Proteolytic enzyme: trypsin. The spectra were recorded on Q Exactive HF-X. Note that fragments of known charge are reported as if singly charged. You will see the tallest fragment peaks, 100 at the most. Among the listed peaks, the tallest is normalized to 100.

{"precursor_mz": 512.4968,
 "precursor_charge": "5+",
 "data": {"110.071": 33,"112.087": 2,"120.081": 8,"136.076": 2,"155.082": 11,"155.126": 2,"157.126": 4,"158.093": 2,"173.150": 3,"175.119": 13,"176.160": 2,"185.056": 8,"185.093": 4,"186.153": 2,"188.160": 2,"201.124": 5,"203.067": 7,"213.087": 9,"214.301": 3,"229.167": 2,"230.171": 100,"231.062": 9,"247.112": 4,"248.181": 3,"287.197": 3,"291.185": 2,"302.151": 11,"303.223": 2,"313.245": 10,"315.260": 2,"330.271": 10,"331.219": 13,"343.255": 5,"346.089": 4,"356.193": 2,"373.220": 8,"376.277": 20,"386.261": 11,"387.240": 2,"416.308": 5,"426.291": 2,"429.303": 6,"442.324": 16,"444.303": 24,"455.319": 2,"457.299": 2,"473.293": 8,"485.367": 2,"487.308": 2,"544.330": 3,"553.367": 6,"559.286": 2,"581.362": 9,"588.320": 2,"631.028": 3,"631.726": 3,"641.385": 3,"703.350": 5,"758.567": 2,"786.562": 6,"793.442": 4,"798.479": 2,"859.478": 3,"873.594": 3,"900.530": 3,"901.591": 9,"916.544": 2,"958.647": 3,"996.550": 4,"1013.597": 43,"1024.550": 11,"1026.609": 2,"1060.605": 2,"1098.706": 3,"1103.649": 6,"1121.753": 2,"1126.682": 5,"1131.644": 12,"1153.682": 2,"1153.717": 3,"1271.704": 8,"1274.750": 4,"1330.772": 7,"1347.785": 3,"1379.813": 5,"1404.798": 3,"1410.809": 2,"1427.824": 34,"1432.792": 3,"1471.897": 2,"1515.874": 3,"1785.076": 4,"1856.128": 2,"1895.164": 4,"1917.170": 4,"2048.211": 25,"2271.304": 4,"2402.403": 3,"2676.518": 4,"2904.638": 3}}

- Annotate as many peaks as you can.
  175.119 [y1], 373.220 [y3], 559.286 [y5], 916.544 [y6], 1013.597 [y7], 1126.682 [y8], 1330.772 [y10], 1427.824 [y11], 1785.076 [y12], 1856.128 [y13], 231.062 [b2], 346.089 [b3], 703.350 [b4], 1131.644 [b6], 1432.792 [b9], 158.093 [y1-NH3], 356.193 [y3-NH3], 1410.809 [y11-NH3], 203.067 [a2], 1103.649 [a6], 1404.798 [a9], 302.151 [int(PGF)], 544.330 [int(DK(+229.16)A)], 588.320 [int(DDK(+229.16))], 641.385 [int(PK(+229.16)GE)], 786.562 [int(K(+229.16)AK(+229.16))], 901.591 [int(DK(+229.16)AK(+229.16))], 112.087 [imm. R-NH3], 120.081 [imm. F], 230.171 [intact tag]

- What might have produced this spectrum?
  DDDK(+229.16)AK(+229.16)PGFLPK(+229.16)GEPTR - secure, 99%

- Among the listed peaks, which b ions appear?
  b2, b3, b4, b6 and b9.

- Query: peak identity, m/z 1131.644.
  At m/z 1131.644: b6, corresponding to the first 6 residues (DDDKAK), charge 1+.

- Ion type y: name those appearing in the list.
  y1, y3, y5, y6, y7, y8, y10, y11, y12 and y13.

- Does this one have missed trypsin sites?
  n = 2; after K4 and K12.